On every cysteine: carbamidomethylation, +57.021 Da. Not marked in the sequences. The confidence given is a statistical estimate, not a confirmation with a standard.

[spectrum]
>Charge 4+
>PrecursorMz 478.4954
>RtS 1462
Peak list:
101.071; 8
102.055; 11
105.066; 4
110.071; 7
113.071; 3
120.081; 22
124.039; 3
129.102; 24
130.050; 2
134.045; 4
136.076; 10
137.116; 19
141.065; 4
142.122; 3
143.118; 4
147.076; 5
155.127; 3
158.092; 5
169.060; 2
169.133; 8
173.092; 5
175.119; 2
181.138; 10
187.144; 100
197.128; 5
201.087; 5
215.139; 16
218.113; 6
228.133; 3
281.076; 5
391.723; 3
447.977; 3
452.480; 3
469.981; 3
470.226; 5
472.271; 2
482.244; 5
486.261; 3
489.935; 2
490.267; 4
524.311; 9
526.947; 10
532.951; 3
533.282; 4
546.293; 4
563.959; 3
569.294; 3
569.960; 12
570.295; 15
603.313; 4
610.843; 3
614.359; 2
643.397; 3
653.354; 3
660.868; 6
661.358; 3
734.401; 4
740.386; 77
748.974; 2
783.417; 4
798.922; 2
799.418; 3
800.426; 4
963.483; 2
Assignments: 134.045: y1 +D; 486.261: y4 +RPV; 614.359: y5 +K; 800.426: y7 +GE; 963.483: y8 +Y; 482.244: y8++; 546.293: y9++ +K; 660.868: y11++ +TK; 734.401: y12++ +F; 489.935: y12+++; 798.922: y13++ +E; 532.951: y13+++; 169.060: b2-NH3; 158.092: a2; 102.055: imm(E); 120.081: imm(F); 136.076: imm(Y); 490.267: y12+++ iso1; 533.282: y13+++ iso1; 799.418: y13++ iso1
Matches:
1. NAEEFTKKYGEKRPVD (very strong)
Modifications: none | Elemental formula: C84H131N23O28 | Calculated mass: 1909.9534 Da | Precursor error: -0.5 ppm | Order not shown by the fragments: N1-E3, T6-K7, G10-E11, R13-V15

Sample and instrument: Species of origin: Homo sapiens. Sample conditions: material: cell lysate; method: SILAC, Q Exactive; silac pair: MCF-10A vs MCF-7. Fragmented using HCD.